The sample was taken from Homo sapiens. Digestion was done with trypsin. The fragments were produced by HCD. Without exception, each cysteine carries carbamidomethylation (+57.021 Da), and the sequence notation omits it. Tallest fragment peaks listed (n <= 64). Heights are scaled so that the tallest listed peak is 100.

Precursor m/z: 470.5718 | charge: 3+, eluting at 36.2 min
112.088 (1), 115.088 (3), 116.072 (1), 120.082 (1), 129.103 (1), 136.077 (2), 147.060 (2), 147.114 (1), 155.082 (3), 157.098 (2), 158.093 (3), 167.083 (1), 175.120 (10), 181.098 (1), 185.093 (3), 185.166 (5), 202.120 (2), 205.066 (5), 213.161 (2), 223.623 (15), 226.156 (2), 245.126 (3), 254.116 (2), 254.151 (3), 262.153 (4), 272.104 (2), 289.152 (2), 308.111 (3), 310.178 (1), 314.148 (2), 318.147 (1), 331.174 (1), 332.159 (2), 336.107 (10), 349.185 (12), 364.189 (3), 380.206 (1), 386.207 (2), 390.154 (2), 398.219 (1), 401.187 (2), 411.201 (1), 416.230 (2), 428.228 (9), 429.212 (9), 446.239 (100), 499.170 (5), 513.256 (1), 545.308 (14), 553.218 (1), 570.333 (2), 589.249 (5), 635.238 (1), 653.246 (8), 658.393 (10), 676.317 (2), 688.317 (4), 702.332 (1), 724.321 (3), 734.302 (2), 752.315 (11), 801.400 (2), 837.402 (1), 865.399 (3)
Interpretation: M[Oxidation]GMYPGVLVPSSR
Chance of being right: 0.95
Molecular formula: C61H100N16O18S2
Calculated monoisotopic mass: 1408.6843 Da
Matched intensity: 87%
Cleavages seen: 10 of 12
Marked peaks: 112.088: imm R-NH3 | 129.103: internal-GV-CO | 136.077: imm Y | 155.082: internal-PG | 157.098: internal-GV | 158.093: y1-NH3 | 167.083: internal-PS-H2O | 175.120: y1 | 185.093: internal-PS | 185.166: internal-VL-CO | 205.066: b2 | 213.161: internal-VL | 223.623: y4(2+) | 245.126: y2-NH3 | 254.151: internal-PGV | 262.153: y2 | 308.111: a3 | 318.147: internal-YPG | 331.174: y3-H2O | 332.159: y3-NH3 | 336.107: b3 | 349.185: y3 | 428.228: y4-H2O | 429.212: y4-NH3 | 446.239: y4 | 499.170: b4 | 545.308: y5 | 589.249: b6-CH4SO | 635.238: b6-H2O | 653.246: b6 | 658.393: y6 | 688.317: b7-CH4SO | 724.321: a7 | 734.302: b7-H2O | 752.315: b7 | 801.400: b8-CH4SO | 837.402: a8 | 865.399: b8